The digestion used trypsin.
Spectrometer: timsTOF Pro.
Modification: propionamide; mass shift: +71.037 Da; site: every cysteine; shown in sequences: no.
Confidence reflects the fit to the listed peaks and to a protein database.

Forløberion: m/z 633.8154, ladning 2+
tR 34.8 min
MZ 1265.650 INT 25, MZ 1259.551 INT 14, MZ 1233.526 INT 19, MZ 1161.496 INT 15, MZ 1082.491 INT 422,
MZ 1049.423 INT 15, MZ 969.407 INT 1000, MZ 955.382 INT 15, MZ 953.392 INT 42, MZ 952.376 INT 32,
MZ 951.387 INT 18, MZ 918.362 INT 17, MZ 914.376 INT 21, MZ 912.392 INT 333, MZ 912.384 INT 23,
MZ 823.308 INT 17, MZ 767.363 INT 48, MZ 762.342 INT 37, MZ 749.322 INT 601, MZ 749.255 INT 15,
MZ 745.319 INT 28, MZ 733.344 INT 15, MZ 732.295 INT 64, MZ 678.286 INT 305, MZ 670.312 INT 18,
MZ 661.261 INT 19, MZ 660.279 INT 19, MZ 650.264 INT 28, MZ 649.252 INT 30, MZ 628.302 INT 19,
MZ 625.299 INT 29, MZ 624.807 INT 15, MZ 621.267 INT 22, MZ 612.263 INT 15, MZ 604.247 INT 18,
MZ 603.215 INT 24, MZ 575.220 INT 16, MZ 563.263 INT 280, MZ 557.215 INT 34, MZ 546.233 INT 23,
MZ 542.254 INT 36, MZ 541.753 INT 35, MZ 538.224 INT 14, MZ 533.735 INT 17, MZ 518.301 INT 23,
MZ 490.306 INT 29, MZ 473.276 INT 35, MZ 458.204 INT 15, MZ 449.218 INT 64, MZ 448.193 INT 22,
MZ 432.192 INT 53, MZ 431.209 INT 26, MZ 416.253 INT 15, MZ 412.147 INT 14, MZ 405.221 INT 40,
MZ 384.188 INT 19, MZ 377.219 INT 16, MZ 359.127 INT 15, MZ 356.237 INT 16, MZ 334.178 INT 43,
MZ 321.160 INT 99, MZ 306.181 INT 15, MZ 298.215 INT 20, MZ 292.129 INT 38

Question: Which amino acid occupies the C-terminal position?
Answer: K (lysine).

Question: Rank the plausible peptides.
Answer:
  ALLGYADNQCK (99%)

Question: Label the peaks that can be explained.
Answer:
GYA internal	292.129
b3	298.215
y2	321.160
LGY internal	334.178
y3-H2O	431.209
y3-NH3	432.192
y7-NH3++	448.193
y3	449.218
a5	490.306
b5	518.301
y9++	541.753
y9++ 13C	542.254
y4-NH3	546.233
y4	563.263
parent-H2O++	624.807
parent-NH3++	625.299
y5-H2O	660.279
y5-NH3	661.261
y5	678.286
y6-NH3	732.295
y6	749.322
y7	912.392
y8-H2O	951.387
y8-NH3	952.376
y8	969.407
y9	1082.491